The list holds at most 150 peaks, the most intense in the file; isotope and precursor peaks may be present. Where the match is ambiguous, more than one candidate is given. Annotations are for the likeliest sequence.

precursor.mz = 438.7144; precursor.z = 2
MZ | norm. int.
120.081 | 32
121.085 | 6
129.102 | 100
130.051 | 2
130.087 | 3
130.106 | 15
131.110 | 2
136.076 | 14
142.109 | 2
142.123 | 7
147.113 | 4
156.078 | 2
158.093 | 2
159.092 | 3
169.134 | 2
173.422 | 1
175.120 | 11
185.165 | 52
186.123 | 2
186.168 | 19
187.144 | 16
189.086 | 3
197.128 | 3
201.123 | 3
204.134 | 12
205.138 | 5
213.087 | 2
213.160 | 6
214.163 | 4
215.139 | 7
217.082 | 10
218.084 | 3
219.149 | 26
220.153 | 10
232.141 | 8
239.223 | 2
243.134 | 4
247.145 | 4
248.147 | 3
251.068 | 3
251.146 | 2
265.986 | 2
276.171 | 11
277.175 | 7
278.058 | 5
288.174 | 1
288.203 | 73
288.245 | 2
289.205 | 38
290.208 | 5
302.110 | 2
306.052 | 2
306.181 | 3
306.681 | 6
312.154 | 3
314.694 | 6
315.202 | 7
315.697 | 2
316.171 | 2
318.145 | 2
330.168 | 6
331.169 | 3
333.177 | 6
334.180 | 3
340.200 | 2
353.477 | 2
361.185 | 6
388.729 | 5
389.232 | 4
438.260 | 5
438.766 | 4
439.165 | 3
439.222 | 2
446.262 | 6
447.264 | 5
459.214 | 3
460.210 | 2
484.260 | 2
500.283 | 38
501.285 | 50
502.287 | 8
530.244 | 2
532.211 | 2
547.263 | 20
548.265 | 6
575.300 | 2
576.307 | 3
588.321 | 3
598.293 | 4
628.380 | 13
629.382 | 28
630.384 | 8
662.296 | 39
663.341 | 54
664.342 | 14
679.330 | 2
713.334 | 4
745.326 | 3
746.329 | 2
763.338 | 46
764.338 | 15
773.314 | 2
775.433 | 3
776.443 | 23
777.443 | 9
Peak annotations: y1 +R = 175.120 | y2 +G = 232.141 | y3 +E = 361.185 | y4 +W = 547.263 | y5 +D = 662.296 | y6 +T = 763.338 | b2 +IT = 215.139 | b3 +D = 330.168 | y1-17 = 158.093 | y4-17 = 530.244 | y6-18 = 745.326 | b2-18 = 197.128 | b3-18 = 312.154 | a2 = 187.144 | Imm-W = 159.092 | b3 isotope = 331.169 | y4 isotope = 548.265 | y6-18 isotope = 746.329 | y6 isotope = 764.338
Best match: ITDWEGR
ID confidence: confident, 99%
Chemical formula: C38H57N11O13; Calculated mass: 875.4137 Da; Precursor error: +0.6 ppm; Share of listed intensity explained: 19%; From protein: DNA, SC009 (AO090009000315, Q2UUH2); Observed mass: 875.414 Da; Residues whose order the peaks leave open: none

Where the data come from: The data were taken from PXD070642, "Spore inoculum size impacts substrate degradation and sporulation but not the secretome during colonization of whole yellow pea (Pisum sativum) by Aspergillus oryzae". Species listed for the study: Lathyrus oleraceus and Aspergillus oryzae RIB40. Experimental condition: material: aqueous extract of colonized pea; time: 7 days; medium: whole yellow pea (solid-state fermentation). Protease: trypsin. Instrument = Orbitrap Exploris 480.